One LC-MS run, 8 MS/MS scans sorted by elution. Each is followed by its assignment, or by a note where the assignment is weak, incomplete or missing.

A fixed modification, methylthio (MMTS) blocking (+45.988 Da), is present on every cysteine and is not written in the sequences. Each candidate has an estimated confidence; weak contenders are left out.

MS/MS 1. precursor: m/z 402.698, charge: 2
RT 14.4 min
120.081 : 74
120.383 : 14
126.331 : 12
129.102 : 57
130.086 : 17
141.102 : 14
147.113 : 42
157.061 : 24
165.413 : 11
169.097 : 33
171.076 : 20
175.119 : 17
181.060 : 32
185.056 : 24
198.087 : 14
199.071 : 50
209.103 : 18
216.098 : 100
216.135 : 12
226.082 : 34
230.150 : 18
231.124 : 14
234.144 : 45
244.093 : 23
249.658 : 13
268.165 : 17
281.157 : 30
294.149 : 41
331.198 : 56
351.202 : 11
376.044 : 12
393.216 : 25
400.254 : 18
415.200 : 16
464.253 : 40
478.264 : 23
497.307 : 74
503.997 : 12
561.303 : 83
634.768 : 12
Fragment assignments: y(1) = 147.113 | y(2) = 294.149 | y(3) = 393.216 | y(4) = 464.253 | y(5) = 561.303 | y(5)^2 = 281.157 | b(2) = 244.093 | y(1)-H2O = 129.102 | y(1)-NH3 = 130.086 | y(2)-CH4SO = 230.150 | y(4)-CH4SO = 400.254 | y(5)-CH4SO = 497.307 | b(2)-H2O = 226.082 | a(2) = 216.098 | int PAV = 268.165 | int PAVM(+15.99) = 415.200
Potential peptides: {"NEPAVM(+15.99)K": "good"}

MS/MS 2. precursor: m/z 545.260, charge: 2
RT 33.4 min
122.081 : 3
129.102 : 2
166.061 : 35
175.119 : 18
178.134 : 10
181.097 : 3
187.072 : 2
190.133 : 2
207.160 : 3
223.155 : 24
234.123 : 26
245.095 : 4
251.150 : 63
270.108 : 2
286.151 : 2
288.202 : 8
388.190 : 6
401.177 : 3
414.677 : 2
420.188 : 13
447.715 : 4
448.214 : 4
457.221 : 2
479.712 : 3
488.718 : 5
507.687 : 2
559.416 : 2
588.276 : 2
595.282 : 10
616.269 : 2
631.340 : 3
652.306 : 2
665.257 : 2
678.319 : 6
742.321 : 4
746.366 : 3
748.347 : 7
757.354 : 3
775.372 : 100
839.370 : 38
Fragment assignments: y(1) = 175.119 | y(4) = 448.214 | y(5) = 595.282 | y(6) = 742.321 | y(7) = 839.370 | y(7)^2 = 420.188 | y(8)^2 = 488.718 | b(2) = 251.150 | y(6)-CH4SO = 678.319 | y(7)-CH4SO = 775.372 | y(7)-CH4SO^2 = 388.190 | y(8)-H2O^2 = 479.712 | a(2) = 223.155 | int AD = 187.072 | int PM(+15.99) = 245.095 | int PM(+15.99)FSAD = 665.257
Potential peptides: {"LHPM(+15.99)FSADR": "firm"}

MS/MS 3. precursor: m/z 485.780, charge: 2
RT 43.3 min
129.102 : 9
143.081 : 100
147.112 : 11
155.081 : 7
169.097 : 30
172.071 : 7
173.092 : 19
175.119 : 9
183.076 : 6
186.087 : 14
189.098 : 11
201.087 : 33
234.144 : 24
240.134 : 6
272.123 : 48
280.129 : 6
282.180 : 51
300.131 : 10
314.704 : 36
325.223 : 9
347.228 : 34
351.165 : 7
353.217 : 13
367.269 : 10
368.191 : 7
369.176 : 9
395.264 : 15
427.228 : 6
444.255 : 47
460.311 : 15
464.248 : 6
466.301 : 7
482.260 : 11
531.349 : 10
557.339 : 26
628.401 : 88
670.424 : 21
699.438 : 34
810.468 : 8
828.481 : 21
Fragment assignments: no assignments
Potential peptides: unassigned

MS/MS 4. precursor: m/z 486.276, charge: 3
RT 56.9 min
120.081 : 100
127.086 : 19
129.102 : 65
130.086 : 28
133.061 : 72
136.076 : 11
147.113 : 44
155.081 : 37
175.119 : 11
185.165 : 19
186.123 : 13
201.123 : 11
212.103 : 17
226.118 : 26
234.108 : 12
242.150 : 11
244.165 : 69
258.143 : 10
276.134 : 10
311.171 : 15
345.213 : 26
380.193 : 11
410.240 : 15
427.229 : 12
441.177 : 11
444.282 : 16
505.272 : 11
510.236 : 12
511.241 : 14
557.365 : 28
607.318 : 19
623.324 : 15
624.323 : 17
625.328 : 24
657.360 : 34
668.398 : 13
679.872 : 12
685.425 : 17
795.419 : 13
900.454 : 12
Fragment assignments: y(1) = 147.113 | y(2) = 244.165 | y(3) = 345.213 | y(4) = 444.282 | y(5) = 557.365 | y(6) = 685.425 | b(2) = 186.123 | b(5) = 427.229 | b(7) = 625.328 | b(9) = 900.454 | y(1)-H2O = 129.102 | y(1)-NH3 = 130.086 | y(6)-NH3 = 668.398 | b(3)-NH3 = 226.118 | b(7)-H2O = 607.318 | int GP-CO = 127.086 | int GP = 155.081 | int VT = 201.123 | int QI = 242.150 | int FQ = 276.134 | imm(F) = 120.081
Potential peptides: {"GKGPSPTFQIVTPK": "firm"}

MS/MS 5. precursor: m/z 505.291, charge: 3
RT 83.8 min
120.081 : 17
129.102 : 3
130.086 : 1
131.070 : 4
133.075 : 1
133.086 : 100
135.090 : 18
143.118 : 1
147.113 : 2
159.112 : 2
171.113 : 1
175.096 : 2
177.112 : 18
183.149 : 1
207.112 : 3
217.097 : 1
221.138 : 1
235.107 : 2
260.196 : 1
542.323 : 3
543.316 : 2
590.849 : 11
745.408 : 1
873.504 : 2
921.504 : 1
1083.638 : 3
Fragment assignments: no assignments
Potential peptides: none found

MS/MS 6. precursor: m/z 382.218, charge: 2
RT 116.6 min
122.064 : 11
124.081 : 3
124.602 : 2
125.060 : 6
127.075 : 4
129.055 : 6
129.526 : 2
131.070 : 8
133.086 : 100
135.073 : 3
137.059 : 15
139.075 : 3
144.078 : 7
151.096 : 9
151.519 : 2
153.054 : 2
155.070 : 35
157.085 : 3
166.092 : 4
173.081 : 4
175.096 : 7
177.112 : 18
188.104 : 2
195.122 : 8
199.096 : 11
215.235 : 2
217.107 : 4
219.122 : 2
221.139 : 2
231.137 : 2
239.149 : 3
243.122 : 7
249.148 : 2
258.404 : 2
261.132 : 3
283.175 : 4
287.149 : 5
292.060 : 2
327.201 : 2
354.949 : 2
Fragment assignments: no assignments
Potential peptides: not identified

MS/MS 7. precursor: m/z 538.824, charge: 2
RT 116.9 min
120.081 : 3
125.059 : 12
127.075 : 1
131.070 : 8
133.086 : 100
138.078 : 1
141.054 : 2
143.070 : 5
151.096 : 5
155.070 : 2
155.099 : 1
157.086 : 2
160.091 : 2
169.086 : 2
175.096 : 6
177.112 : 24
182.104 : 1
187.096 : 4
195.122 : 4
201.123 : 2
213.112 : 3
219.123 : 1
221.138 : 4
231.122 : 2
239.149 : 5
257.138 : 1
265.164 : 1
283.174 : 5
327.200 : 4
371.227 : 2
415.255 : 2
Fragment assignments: no assignments
Potential peptides: unassigned

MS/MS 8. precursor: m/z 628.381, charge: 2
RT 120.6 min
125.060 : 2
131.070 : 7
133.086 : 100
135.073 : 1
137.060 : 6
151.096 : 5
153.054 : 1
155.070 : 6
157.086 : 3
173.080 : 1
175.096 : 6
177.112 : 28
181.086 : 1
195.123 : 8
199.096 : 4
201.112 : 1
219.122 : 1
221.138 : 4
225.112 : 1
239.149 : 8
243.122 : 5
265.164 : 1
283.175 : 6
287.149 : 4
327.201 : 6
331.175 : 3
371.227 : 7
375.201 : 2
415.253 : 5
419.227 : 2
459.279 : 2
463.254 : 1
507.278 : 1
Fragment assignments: no assignments
Potential peptides: unidentified

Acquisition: Derived from Marchantia polymorpha. enzyme=trypsin. Acquisition details: instrument Orbitrap Exploris 480, fragmentation HCD.